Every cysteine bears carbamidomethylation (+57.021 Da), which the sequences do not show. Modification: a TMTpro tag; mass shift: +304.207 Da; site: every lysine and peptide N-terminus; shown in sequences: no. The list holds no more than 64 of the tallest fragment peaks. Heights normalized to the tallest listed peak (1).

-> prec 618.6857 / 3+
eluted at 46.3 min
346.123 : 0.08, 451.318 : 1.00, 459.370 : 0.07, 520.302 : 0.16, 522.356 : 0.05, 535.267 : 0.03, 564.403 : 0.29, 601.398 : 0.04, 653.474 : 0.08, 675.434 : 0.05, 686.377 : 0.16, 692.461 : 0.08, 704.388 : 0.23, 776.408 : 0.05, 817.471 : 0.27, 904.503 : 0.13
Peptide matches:
- NTPSISEEQIK	secure
Modifications: only the fixed ones
Formula: C68[13C]14H138N16[15N]4O27
Monoisotopic mass: 1853.0391 Da
Precursor error: -2.1 ppm
Cleavages seen: 7 of 10
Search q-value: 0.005
From protein: Phosphorylated adapter RNA export protein (PHAX, Q9H814)
Residues: 295-305
Precursor neutral mass: 1853.035 Da
Order not shown by the fragments: N1-T2, P3-S4
Peak assignments: y1 = 451.318, y2 = 564.403, y3 = 692.461, b2 = 520.302, b4 = 704.388, b5 = 817.471, b6 = 904.503, y3-NH3 = 675.434, b4-H2O = 686.377, internal SEE = 346.123

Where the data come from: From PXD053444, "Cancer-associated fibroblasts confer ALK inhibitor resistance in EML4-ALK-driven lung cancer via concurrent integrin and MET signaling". The sample under study is from Homo sapiens. Sample conditions: run type: fraction series; extract: whole proteome (no phospho-enrichment); tmt channels: vehicle (DMSO) or ALK inhibitor (AL1), monoculture or coculture with fibroblasts, 4 replicates each; fraction: 10. The proteins were cleaved with trypsin. The mass spectrometer was Q Exactive.